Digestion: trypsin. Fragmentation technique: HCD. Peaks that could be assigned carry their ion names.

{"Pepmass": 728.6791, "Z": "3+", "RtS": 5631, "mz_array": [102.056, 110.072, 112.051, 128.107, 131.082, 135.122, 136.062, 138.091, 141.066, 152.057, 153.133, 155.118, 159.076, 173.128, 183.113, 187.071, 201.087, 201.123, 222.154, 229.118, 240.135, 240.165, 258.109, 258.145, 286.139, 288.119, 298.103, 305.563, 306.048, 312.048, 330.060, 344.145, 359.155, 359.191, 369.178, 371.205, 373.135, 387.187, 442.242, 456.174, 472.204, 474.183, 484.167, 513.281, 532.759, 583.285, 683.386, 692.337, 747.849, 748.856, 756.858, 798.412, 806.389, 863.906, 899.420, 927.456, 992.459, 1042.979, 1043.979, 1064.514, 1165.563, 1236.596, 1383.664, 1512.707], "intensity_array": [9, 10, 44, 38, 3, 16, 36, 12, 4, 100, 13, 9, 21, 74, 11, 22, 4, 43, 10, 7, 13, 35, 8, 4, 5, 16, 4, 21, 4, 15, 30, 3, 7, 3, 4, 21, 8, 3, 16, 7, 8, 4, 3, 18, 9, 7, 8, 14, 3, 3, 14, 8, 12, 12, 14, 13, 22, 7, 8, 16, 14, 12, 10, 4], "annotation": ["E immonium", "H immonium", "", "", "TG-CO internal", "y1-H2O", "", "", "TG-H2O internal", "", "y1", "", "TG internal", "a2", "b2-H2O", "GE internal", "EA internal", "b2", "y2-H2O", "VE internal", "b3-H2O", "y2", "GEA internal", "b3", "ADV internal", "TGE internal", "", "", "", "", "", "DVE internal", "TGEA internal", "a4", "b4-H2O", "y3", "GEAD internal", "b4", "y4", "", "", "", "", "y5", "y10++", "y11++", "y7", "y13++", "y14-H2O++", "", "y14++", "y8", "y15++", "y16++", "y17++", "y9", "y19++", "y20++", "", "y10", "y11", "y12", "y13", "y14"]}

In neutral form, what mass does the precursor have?
Multiplying (m/z − 1.00728) by 3 gives a neutral mass of 2183.015 Da.

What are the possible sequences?
VTGEADVEFATHEDAVAAMSK[Label:13C(6)] (prob. 99%)

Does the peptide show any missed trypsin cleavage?
Zero.